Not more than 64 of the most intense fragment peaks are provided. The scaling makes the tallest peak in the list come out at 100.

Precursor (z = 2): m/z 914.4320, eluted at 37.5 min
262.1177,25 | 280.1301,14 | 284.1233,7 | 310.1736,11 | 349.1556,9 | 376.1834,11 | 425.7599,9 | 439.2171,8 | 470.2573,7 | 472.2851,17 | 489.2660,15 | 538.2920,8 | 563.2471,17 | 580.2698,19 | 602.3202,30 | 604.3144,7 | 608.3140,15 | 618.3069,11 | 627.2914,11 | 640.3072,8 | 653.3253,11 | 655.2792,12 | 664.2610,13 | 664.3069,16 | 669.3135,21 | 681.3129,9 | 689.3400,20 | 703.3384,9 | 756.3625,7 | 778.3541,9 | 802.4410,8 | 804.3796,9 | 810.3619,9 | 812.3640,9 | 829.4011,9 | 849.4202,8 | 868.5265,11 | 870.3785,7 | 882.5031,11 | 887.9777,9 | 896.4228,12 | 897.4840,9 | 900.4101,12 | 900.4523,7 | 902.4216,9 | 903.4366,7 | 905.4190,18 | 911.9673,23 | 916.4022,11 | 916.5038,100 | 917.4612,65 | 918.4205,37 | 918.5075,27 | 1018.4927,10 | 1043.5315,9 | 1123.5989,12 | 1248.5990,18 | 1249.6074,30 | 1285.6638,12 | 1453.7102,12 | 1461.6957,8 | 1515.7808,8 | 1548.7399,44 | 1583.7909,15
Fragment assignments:
376.1834 y3 +NDK
489.2660 y4 +I
618.3069 y5 +E
689.3400 y6 +A
802.4410 y7 +I
917.4612 y8 +D
1018.4927 y9 +T
1248.5990 y11 +TE
1461.6957 y13 +NV
1548.7399 y14 +S
280.1301 b2 +E[+21.9819]K
580.2698 b5 +SNV
681.3129 b6 +T
810.3619 b7 +E
262.1177 b2-18
563.2471 b5-17
653.3253 a6
905.4190 p-18^2+
Best candidate: EKSNVTETDIAEINDK and a sodium ion in place of a proton (+21.982 Da), position not fixed by the fragments
ID confidence: probable
Precursor neutral mass: 1826.849 Da

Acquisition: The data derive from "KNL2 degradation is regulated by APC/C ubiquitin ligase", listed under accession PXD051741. The sample comes from Arabidopsis thaliana. Sample details: extract: IgG bead affinity purification, in-gel tryptic digest. The digest was prepared with trypsin. The measurements were made on maXis.